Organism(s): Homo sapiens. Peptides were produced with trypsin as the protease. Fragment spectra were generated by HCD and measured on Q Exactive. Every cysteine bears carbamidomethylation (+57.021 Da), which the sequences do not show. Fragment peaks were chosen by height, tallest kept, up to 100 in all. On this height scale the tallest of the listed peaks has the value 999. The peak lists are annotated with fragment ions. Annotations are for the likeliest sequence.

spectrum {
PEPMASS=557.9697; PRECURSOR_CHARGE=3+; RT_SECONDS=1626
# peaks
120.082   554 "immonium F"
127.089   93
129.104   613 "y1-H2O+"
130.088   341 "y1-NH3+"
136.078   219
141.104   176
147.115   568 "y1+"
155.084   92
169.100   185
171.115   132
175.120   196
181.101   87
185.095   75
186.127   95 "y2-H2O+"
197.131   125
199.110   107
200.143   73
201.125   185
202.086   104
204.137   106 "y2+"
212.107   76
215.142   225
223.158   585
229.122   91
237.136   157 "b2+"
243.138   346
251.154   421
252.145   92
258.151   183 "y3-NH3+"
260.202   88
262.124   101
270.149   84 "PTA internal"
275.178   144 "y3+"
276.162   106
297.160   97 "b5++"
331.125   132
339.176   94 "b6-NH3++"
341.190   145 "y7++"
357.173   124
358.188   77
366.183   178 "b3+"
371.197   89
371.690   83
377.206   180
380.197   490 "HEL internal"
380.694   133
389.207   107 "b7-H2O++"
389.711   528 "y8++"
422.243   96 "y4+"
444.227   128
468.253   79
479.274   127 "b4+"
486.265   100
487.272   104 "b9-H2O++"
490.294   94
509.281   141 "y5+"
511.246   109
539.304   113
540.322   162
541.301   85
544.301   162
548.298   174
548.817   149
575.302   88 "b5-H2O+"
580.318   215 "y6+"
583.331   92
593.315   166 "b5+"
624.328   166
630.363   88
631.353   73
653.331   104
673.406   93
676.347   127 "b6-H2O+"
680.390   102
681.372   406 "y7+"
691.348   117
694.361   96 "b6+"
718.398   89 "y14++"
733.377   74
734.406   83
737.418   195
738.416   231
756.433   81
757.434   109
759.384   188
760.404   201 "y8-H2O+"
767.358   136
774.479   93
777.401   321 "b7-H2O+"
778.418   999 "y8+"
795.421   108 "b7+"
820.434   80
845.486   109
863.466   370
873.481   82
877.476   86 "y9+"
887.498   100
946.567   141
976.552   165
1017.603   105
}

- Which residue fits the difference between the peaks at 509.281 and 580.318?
  Difference 71.037, in line with alanine (A) (residue mass 71.037).

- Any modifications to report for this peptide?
  No, there is none to report.

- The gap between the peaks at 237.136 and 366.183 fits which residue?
  The residue matching the gap of 129.047 is glutamate (E), residue mass 129.043.

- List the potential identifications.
  VHELNTTVPTASFAGK
How sure: confident, 99%
Not ruled out: nothing close